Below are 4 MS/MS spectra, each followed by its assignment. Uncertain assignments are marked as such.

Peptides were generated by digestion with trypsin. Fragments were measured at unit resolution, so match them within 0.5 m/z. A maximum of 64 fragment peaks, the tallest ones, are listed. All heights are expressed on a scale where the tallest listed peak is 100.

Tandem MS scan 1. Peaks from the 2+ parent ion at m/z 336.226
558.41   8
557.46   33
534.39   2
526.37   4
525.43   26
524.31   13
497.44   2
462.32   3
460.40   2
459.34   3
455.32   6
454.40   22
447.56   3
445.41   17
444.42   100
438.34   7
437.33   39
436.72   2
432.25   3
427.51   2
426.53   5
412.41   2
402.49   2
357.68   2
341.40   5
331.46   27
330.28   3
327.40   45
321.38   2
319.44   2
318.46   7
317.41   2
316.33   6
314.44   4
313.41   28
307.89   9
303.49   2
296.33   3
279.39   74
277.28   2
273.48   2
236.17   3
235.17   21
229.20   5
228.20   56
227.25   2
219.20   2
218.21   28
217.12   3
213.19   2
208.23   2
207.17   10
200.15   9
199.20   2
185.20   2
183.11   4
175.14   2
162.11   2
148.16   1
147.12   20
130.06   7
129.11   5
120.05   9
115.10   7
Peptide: GGLILAK
Est. probability: 0.90
Next best: none close
Modified residues: none; Cleavages seen: 6 of 6
Peak assignments: 147.12 y1, 218.21 y2, 331.46 y3, 444.42 y4, 557.46 y5, 279.39 y5++, 307.89 y6++, 115.10 b2, 228.20 b3, 341.40 b4, 454.40 b5, 525.43 b6, 200.15 a3 or y2-H2O, 327.40 prec-H2O++, 445.41 y4 isotope, 455.32 b5 isotope, 526.37 b6 isotope, 558.41 y5 isotope

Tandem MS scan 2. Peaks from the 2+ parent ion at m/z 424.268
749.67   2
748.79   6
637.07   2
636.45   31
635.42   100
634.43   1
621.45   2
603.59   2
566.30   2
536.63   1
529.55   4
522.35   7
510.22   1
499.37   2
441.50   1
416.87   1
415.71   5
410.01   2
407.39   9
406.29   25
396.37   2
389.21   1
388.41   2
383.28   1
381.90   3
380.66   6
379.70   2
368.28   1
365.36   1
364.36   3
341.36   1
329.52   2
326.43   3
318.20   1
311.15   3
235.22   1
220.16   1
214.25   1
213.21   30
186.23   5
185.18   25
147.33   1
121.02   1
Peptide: IVLDFLK
Est. probability: 0.45
Next best: something unlisted (confidence 0.55)
Peak assignments: 522.35 y4, 635.42 y5, 213.21 b2, 326.43 b3, 185.18 a2, 636.45 y5 isotope

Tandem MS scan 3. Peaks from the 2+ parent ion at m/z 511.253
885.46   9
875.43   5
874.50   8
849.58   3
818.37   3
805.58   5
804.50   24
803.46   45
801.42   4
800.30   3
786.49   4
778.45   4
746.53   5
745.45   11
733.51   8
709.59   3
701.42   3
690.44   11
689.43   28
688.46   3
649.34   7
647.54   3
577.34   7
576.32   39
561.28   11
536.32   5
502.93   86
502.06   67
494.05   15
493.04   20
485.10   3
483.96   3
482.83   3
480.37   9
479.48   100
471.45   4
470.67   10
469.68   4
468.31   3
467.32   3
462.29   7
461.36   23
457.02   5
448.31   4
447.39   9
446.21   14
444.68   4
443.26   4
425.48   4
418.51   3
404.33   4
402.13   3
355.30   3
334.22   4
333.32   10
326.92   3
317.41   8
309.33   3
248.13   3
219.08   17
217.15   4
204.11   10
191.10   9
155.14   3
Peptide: AM[Oxidation]NLDQVSK
Est. probability: 0.80
Next best: something unlisted (confidence 0.20)
Peak assignments: 333.32 y3, 461.36 y4, 576.32 y5, 689.43 y6, 803.46 y7, 219.08 b2, 446.21 b4, 561.28 b5, 875.43 b8, 217.15 y2-NH3, 443.26 y4-H2O, 786.49 y7-NH3, 191.10 a2, 502.06 prec-H2O++, 462.29 y4 isotope, 577.34 y5 isotope, 690.44 y6 isotope, 804.50 y7 isotope

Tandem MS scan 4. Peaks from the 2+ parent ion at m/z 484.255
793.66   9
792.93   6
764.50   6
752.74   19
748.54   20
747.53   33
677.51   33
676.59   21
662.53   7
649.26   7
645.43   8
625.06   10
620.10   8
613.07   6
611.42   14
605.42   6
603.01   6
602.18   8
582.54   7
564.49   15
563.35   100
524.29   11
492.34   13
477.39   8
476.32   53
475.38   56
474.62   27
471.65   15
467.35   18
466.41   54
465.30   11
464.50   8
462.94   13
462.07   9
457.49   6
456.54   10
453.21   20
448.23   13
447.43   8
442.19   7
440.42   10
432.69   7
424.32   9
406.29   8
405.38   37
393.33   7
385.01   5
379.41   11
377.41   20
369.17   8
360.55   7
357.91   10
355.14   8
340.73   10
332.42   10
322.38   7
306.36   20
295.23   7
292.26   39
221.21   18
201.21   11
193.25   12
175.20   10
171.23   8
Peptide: AFEKSVMR
Est. probability: 0.35
Next best: something unlisted (confidence 0.65)
Peak assignments: 175.20 y1, 306.36 y2, 405.38 y3, 492.34 y4, 563.35 b5, 662.53 b6, 201.21 b2-H2O, 645.43 b6-NH3, 475.38 prec-H2O++, 406.29 y3 isotope, 564.49 b5 isotope